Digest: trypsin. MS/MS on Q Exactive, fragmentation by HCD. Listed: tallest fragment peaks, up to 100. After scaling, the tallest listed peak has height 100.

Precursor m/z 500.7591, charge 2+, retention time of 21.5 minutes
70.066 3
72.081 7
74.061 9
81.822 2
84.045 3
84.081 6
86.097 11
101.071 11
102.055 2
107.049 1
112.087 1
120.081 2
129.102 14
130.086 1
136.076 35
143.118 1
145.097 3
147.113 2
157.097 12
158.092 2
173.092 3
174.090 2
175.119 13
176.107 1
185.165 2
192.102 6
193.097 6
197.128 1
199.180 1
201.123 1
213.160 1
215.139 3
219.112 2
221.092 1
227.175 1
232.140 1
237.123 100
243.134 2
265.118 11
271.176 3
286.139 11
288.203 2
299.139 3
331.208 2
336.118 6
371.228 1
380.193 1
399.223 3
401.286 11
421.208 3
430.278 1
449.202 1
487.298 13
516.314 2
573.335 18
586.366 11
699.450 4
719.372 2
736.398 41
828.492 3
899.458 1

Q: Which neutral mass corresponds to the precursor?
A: 999.504 Da, the result of (m/z minus 1.00728) times 2.

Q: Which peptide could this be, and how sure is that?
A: TYYGDILR, 99%

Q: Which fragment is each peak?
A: 74.061 a1+; 86.097 imm L/I; 112.087 imm R-NH3; 136.076 imm Y; 158.092 y1-NH3+; 175.119 y1+; 193.097 int. YG-CO; 199.180 int. IL-CO; 221.092 int. YG; 227.175 int. IL; 237.123 a2+; 265.118 b2+; 271.176 y2-NH3+; 286.139 int. GDI; 288.203 y2+; 336.118 int. YGD; 399.223 int. GDIL; 401.286 y3+; 449.202 int. YGDI; 516.314 y4+; 573.335 y5+; 719.372 y6-NH3+; 736.398 y6+; 899.458 y7+